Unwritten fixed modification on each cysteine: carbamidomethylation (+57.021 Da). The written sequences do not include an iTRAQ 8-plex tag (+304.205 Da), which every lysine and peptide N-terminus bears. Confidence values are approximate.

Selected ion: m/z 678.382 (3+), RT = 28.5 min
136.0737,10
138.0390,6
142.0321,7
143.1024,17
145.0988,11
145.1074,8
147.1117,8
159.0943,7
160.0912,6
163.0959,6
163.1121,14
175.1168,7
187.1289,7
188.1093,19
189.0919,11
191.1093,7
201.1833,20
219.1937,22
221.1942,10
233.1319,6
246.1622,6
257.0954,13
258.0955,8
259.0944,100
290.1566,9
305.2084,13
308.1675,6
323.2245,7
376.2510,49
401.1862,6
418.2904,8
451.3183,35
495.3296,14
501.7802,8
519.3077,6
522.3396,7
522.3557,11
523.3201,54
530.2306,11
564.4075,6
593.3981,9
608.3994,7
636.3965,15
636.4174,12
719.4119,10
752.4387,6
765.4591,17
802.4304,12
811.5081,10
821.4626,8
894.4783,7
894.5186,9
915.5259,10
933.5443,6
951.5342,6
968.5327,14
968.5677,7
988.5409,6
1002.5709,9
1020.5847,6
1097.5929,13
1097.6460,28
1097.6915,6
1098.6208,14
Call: AGAGSATLSMAFAAAK (prob. 0.90)
Modifications: only the fixed ones
Theoretical neutral mass: 2032.1237 Da
Matched intensity: 20%
Organism: Arachis hypogaea
Order not shown by the fragments: G2-A6, T7-L8, M10-A11, F12-A13
Peaks accounted for:
136.0737,10 (unassigned)
138.0390,6 (unassigned)
142.0321,7 (unassigned)
143.1024,17 (unassigned)
145.0988,11 (unassigned)
145.1074,8 (unassigned)
147.1117,8 (unassigned)
159.0943,7 (unassigned)
160.0912,6 (unassigned)
163.0959,6 (unassigned)
163.1121,14 (unassigned)
175.1168,7 (unassigned)
187.1289,7 (unassigned)
188.1093,19 (unassigned)
189.0919,11 (unassigned)
191.1093,7 (unassigned)
201.1833,20 (unassigned)
219.1937,22 (unassigned)
221.1942,10 (unassigned)
233.1319,6 (unassigned)
246.1622,6 (unassigned)
257.0954,13 (unassigned)
258.0955,8 (unassigned)
259.0944,100 (unassigned)
290.1566,9 (unassigned)
305.2084,13 (unassigned)
308.1675,6 (unassigned)
323.2245,7 (unassigned)
376.2510,49 (b1)
401.1862,6 (unassigned)
418.2904,8 (unassigned)
451.3183,35 (y1)
495.3296,14 (unassigned)
501.7802,8 (unassigned)
519.3077,6 (unassigned)
522.3396,7 (unassigned)
522.3557,11 (y2)
523.3201,54 (unassigned)
530.2306,11 (unassigned)
564.4075,6 (unassigned)
593.3981,9 (y3)
608.3994,7 (unassigned)
636.3965,15 (unassigned)
636.4174,12 (unassigned)
719.4119,10 (b6)
752.4387,6 (unassigned)
765.4591,17 (unassigned)
802.4304,12 (b7-H2O)
811.5081,10 (y5)
821.4626,8 (unassigned)
894.4783,7 (unassigned)
894.5186,9 (unassigned)
915.5259,10 (b8-H2O)
933.5443,6 (b8)
951.5342,6 (unassigned)
968.5327,14 (unassigned)
968.5677,7 (unassigned)
988.5409,6 (unassigned)
1002.5709,9 (b9-H2O)
1020.5847,6 (b9)
1097.5929,13 (unassigned)
1097.6460,28 (unassigned)
1097.6915,6 (unassigned)
1098.6208,14 (unassigned)

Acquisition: The sample originates from Arachis hypogaea. Conditions of this sample: run type: fraction series; material: shell; extract: high-pH reversed-phase peptide fraction; itraq channels: mixed treatment conditions. Digestion of the proteins employed trypsin. The instrument in this experiment was TripleTOF 5600.